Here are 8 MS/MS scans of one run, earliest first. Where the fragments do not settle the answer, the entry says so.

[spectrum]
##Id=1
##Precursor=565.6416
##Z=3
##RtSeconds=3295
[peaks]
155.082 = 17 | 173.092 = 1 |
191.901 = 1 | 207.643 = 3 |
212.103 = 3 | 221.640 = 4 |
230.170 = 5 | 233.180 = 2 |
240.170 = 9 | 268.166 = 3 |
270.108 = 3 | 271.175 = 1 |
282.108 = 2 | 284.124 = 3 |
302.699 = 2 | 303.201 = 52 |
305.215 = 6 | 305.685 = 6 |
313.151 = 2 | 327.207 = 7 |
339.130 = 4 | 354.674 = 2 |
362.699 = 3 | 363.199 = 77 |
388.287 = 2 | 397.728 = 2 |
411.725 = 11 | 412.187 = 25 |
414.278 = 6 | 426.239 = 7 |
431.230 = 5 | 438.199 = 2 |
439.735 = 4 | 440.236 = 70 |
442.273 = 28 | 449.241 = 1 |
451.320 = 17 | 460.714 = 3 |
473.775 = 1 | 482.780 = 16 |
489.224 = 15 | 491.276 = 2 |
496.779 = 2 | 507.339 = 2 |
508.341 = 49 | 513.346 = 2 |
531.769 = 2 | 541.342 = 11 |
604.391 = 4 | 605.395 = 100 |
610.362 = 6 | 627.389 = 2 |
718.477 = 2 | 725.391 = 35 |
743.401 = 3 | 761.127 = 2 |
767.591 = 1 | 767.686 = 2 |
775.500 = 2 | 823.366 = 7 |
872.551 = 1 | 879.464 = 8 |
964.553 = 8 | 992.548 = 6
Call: [+304.2071]-HVS[+79.9663]DPGLPGK[+304.2071]
Assignment confidence: 0.99
Chemical formula: C60[13C]14H122N15[15N]4O23P; Precursor error: -1.2 ppm; Backbone bonds with an ion: 9 of 9; Organism: Mus musculus; Precursor neutral mass: 1693.903 Da; Order not shown by the fragments: none
Fragment ions:
451.320  y1
508.341  y2
605.395  y3
303.201  y3^2
718.477  y4
775.500  y5
872.551  y6
442.273  b1
221.640  b1^2
541.342  b2
271.175  b2^2
354.674  b3^2
823.366  b4
412.187  b4^2
460.714  b5^2
489.224  b6^2
610.362  b3-H3PO4
305.685  b3-H3PO4^2
725.391  b4-H3PO4
363.199  b4-H3PO4^2
411.725  b5-H3PO4^2
879.464  b6-H3PO4
440.236  b6-H3PO4^2
992.548  b7-H3PO4
496.779  b7-H3PO4^2
414.278  a1
513.346  a2
155.082  internal-PG
268.166  internal-PGL
270.108  internal-DPG
305.215  intact tag

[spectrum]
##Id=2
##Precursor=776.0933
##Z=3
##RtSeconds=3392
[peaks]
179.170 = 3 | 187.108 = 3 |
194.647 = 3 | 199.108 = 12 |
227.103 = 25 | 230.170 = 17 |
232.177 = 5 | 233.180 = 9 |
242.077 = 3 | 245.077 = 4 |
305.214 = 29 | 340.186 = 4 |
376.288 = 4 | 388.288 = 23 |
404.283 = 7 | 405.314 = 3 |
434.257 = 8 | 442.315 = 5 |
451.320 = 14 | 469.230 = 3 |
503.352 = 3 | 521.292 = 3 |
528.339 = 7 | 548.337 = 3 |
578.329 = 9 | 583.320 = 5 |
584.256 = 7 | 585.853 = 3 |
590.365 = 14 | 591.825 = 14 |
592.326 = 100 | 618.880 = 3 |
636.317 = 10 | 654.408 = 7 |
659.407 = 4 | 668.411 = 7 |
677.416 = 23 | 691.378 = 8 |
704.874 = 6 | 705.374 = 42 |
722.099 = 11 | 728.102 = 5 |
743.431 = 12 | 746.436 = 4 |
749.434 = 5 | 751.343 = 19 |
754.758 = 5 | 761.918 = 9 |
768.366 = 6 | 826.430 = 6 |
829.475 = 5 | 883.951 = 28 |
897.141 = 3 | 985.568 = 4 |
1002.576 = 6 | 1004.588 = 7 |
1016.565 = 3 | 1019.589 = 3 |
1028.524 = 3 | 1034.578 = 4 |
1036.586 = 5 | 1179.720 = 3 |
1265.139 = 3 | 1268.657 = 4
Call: [+304.2071]-VVK[+304.2071]EDGVM[+15.9949]S[+79.9663]PEK[+304.2071]
Assignment confidence: 0.99
Chemical formula: C80[13C]21H172N17[15N]6O33PS; Precursor error: +4.6 ppm; Backbone bonds with an ion: 7 of 11; Organism: Mus musculus; Precursor neutral mass: 2325.258 Da; Order not shown by the fragments: K3-D5, M8-S9, P10-E11
Fragment ions:
451.320  y1
677.416  y3
404.283  b1
503.352  b2
1179.720  b5
590.365  b5^2
618.880  b6^2
668.411  b7^2
659.407  y3-H2O
746.436  y4-H3PO4
376.288  a1
743.431  precursor-H3PO4^3
754.758  precursor-CH4SO^3
305.214  intact tag

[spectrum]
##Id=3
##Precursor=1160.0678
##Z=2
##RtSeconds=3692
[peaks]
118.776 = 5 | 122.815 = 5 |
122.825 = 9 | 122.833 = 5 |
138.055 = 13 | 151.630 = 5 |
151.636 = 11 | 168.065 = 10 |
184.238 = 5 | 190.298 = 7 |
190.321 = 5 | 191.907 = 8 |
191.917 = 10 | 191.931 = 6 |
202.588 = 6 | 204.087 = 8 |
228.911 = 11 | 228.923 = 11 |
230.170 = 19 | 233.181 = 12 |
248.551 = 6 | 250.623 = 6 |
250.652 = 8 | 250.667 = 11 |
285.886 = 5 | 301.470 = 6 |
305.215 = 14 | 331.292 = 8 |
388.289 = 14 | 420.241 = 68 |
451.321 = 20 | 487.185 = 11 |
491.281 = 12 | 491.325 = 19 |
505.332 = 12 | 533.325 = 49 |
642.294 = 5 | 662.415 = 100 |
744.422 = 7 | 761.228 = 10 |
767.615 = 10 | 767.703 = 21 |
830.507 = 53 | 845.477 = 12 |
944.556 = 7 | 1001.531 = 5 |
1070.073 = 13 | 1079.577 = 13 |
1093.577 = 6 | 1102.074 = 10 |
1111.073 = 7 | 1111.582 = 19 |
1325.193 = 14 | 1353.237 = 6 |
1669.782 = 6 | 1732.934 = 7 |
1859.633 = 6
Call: [+304.2071]-DIPNTS[+79.9663]SM[+15.9949]ENPAPNK[+304.2071]
Assignment confidence: 0.55
Alternatives: [+304.2071]-DIPNTSS[+79.9663]M[+15.9949]ENPAPNK[+304.2071] (confidence 0.40); [+304.2071]-DIPNT[+79.9663]SSM[+15.9949]ENPAPNK[+304.2071] (confidence 0.05)
The site of the modification is ambiguous.
Precursor neutral mass: 2318.121 Da
Fragment ions (top candidate):
451.321  y1
662.415  y3
830.507  y5
944.556  y6
420.241  b1
533.325  b2
744.422  b4
845.477  b5
1001.531  b7-H3PO4
505.332  a2
1111.073  precursor-H3PO4^2
305.215  intact tag

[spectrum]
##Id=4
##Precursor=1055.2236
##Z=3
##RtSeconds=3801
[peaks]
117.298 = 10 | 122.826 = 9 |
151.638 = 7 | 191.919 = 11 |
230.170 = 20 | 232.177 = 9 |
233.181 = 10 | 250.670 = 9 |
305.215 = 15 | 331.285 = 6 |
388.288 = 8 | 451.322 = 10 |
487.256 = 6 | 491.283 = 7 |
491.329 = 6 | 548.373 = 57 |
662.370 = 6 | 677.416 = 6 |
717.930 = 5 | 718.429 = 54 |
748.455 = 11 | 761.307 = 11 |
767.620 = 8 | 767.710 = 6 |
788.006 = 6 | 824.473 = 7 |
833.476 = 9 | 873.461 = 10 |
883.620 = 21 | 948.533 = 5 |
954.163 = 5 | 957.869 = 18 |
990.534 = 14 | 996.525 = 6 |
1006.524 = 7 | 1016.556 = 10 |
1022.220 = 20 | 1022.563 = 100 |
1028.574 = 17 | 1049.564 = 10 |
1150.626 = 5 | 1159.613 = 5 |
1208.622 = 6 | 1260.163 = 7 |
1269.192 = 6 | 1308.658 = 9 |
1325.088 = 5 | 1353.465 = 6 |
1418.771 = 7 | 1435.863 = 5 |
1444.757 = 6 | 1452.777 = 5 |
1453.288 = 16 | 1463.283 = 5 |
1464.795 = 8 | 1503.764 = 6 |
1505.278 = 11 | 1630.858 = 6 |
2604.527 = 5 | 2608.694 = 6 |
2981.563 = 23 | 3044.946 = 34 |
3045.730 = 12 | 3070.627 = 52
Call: [+304.2071]-TK[+304.2071]EQTRT[+79.9663]PDEVLEAEAEPK[+304.2071]
Assignment confidence: 0.85
Chemical formula: C115[13C]21H227N28[15N]6O48P; Precursor error: -4.5 ppm; Backbone bonds with an ion: 6 of 18; Organism: Mus musculus; Precursor neutral mass: 3162.649 Da; Order not shown by the fragments: T1-D9, E10-E13, A14-E15
Fragment ions:
451.322  y1
548.373  y2
677.416  y3
748.455  y4
948.533  y6
1418.771  y10
873.461  b9^2
1208.622  b15^2
1308.658  b17^2
1435.863  b7-H3PO4
718.429  b7-H3PO4^2
824.473  b9-H3PO4^2
1022.563  precursor-H3PO4^3
1049.564  precursor-NH3^3
305.215  intact tag

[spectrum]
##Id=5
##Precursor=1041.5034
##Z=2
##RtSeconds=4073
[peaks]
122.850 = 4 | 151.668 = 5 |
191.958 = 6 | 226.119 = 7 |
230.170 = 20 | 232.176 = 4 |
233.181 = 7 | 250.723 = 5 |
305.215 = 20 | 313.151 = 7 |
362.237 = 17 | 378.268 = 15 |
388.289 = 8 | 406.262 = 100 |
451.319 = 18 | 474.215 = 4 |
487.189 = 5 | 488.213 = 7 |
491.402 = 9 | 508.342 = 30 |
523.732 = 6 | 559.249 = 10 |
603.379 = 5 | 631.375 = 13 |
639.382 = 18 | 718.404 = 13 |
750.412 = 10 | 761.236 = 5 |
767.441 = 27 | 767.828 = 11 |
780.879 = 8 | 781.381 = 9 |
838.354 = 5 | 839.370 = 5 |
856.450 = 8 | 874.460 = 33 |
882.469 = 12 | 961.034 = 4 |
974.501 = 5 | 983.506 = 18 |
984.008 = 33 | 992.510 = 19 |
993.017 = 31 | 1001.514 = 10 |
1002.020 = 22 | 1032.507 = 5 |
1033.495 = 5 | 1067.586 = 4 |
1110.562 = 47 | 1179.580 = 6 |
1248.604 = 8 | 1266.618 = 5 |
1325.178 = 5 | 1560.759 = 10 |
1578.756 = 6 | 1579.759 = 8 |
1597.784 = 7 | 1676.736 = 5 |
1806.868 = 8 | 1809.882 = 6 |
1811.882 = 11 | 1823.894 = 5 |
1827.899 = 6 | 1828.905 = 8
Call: [+304.2071]-TPQSSS[+79.9663]PMDQMGK[+304.2071]
Assignment confidence: 0.95
Alternatives: [+304.2071]-TPQSS[+79.9663]SPMDQMGK[+304.2071] (confidence 0.05)
The site of the modification is ambiguous.
Chemical formula: C71[13C]14H143N18[15N]4O31PS2; Precursor error: +4.9 ppm; Backbone bonds with an ion: 9 of 12; Organism: Mus musculus; Precursor neutral mass: 2080.992 Da; Order not shown by the fragments: P2-Q3, S5-S6, P7-M8
Fragment ions (top candidate):
451.319  y1
508.342  y2
639.382  y3
767.441  y4
882.469  y5
1110.562  y7
1676.736  y12
406.262  b1
631.375  b3
718.404  b4
750.412  y4-NH3
1179.580  y8-H3PO4
1266.618  y9-H3PO4
1578.756  y12-H3PO4
874.460  b6-H3PO4
378.268  a1
603.379  a3
992.510  precursor-H3PO4^2
226.119  internal-PQ
313.151  internal-PQS
305.215  intact tag
993.017  precursor-H3PO4^2 13C
1579.759  y12-H3PO4 13C

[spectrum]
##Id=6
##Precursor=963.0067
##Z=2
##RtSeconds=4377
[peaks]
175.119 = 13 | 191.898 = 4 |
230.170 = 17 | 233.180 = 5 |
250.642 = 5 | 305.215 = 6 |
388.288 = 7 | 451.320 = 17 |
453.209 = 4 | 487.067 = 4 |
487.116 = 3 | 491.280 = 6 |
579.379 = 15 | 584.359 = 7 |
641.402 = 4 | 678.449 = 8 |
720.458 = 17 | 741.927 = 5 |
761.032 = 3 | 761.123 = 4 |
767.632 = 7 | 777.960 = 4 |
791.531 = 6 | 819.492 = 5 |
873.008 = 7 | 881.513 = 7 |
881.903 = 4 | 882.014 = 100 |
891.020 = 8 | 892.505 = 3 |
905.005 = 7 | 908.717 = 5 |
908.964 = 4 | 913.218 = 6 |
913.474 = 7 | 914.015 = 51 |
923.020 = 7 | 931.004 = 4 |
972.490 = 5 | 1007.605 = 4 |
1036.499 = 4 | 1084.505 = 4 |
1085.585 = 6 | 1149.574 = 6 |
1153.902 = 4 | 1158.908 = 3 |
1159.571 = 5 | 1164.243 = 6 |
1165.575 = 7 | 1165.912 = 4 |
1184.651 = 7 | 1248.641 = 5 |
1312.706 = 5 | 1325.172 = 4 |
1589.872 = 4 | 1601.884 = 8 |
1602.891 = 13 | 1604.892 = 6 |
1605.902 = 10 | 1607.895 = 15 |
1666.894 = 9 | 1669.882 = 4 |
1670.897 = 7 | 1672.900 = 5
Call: [+42.0106]-T[+79.9663]M[+15.9949]DK[+304.2071]SELVQK[+304.2071]
Assignment confidence: 0.99
Chemical formula: C67[13C]14H140N15[15N]4O29PS; Precursor error: +6.0 ppm; Backbone bonds with an ion: 6 of 9; Organism: Mus musculus; Precursor neutral mass: 1923.999 Da; Order not shown by the fragments: T1-D3, S5-E6
Fragment ions:
451.320  y1
579.379  y2
678.449  y3
791.531  y4
1007.605  y6
720.458  y7^2
1036.499  b6-H3PO4
1149.574  b7-H3PO4
1248.641  b8-H3PO4
914.015  precursor-H3PO4^2
931.004  precursor-CH4SO^2
305.215  intact tag

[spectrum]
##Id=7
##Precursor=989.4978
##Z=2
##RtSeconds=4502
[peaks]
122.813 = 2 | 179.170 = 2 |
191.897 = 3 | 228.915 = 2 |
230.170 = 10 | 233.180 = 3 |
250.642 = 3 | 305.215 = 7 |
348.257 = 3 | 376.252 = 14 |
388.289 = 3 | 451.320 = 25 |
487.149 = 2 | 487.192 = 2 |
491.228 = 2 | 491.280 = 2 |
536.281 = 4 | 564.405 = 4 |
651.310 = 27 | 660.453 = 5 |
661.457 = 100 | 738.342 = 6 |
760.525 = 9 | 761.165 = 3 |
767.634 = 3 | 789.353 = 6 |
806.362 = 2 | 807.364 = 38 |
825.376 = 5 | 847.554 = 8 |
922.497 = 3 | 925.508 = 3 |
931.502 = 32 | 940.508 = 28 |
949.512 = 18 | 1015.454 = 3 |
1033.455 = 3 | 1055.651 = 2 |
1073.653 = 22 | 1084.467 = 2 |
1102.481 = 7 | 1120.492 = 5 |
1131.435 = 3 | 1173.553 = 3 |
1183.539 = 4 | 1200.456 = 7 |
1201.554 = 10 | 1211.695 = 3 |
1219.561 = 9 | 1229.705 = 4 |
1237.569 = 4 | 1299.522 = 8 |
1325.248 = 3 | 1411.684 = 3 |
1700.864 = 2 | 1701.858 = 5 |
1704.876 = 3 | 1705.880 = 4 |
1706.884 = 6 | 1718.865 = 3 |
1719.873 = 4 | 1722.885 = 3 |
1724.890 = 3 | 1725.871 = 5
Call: [+304.2071]-AC[+57.0215]DSS[+79.9663]PESVPLK[+304.2071]
Assignment confidence: 0.99
Chemical formula: C69[13C]14H139N16[15N]4O30PS; Precursor error: +1.8 ppm; Backbone bonds with an ion: 10 of 11; Organism: Mus musculus; Precursor neutral mass: 1976.981 Da; Order not shown by the fragments: P6-E7
Fragment ions:
451.320  y1
564.405  y2
661.457  y3
760.525  y4
847.554  y5
1073.653  y7
376.252  b1
536.281  b2
651.310  b3
738.342  b4
1131.435  b7
1055.651  y7-H2O
1229.705  y9-H3PO4
807.364  b5-H3PO4
1033.455  b7-H3PO4
1120.492  b8-H3PO4
1200.456  b8-H2O
1219.561  b9-H3PO4
1299.522  b9-H2O
348.257  a1
940.508  precursor-H3PO4^2
305.215  intact tag

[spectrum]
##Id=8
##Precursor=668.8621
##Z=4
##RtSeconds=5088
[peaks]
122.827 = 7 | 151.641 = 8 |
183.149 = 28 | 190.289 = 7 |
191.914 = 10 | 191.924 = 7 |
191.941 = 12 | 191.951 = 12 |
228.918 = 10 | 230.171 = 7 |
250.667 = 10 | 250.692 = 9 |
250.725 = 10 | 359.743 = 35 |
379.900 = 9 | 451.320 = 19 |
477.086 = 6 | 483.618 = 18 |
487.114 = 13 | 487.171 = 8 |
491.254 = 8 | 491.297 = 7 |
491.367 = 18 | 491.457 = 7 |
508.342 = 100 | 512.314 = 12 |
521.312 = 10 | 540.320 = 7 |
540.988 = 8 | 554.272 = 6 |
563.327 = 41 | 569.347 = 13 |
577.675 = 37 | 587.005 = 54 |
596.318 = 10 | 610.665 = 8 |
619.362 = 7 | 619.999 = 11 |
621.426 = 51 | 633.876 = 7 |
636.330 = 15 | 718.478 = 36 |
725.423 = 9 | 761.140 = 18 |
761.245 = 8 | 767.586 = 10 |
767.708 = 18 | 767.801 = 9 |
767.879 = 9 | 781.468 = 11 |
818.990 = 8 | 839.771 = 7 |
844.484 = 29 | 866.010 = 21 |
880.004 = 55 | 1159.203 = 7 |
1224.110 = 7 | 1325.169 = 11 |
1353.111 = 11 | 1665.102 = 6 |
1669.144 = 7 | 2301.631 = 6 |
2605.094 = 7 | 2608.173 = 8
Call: [+304.2071]-RK[+304.2071]EDELS[+79.9663]IGS[+79.9663]APLGK[+304.2071]
Assignment confidence: 0.99
Chemical formula: C92[13C]21H195N23[15N]6O39P2; Precursor error: +0.9 ppm; Backbone bonds with an ion: 5 of 14; Organism: Mus musculus; Precursor neutral mass: 2671.419 Da; Order not shown by the fragments: R1-D4, E5-A11
Fragment ions:
451.320  y1
508.342  y2
621.426  y3
718.478  y4
359.743  y4^2
569.347  b4^2
379.900  b4^3
781.468  b8-H3PO4^2

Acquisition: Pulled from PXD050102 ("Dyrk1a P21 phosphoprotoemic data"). Sample source (organism): Mus musculus. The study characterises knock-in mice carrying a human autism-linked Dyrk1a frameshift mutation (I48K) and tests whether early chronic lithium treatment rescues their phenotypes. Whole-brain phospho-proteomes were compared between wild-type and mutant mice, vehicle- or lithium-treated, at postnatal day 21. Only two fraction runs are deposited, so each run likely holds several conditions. Proteolysis was carried out with trypsin. The peptide ions were fragmented by HCD; the mass spectrometer was Orbitrap Fusion.